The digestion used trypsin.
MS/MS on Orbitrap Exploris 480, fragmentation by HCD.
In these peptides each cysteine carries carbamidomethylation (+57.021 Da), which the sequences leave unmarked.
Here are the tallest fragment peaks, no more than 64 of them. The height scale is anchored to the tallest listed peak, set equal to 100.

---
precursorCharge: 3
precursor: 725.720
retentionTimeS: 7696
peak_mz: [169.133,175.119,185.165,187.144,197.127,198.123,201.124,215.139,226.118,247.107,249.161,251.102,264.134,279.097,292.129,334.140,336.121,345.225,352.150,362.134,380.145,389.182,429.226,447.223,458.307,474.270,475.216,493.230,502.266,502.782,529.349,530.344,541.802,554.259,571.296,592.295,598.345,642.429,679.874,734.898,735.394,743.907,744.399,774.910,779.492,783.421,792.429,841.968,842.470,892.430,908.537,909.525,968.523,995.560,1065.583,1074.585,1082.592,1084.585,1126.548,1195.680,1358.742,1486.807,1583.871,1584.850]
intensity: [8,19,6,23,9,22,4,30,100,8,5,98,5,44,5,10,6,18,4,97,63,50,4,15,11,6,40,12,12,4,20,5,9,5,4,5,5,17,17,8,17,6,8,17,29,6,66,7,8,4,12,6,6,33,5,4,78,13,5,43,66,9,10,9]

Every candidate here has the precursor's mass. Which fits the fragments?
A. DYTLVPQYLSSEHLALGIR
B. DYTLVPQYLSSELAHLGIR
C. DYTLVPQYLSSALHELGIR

DYTLVPQYLSSEHLALGIR, labeled A. The b and y ion matches total 23 for A, 21 for B and 20 for C.

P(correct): 0.99
Fragment assignments: 175.119 [y1], 345.225 [y3], 458.307 [y4], 529.349 [y5], 642.429 [y6], 779.492 [y7], 908.537 [y8], 995.560 [y9], 1082.592 [y10], 541.802 [y10++], 1195.680 [y11], 598.345 [y11++], 1358.742 [y12], 679.874 [y12++], 1486.807 [y13], 743.907 [y13++], 1583.871 [y14], 792.429 [y14++], 841.968 [y15++], 279.097 [b2], 380.145 [b3], 493.230 [b4], 592.295 [b5], 1065.583 [y10-NH3], 734.898 [y13-H2O++], 735.394 [y13-NH3++], 783.421 [y14-H2O++], 362.134 [b3-H2O], 475.216 [b4-H2O], 251.102 [a2], 352.150 [a3], 169.133 [internal VP-CO], 187.144 [internal TL-CO], 197.127 [internal VP], 198.123 [internal PQ-CO], 201.124 [internal LS], 215.139 [internal TL], 226.118 [internal PQ], 264.134 [internal QY-CO], 292.129 [internal QY], 389.182 [internal PQY], 502.266 [internal PQYL], 842.470 [y15++ 13C]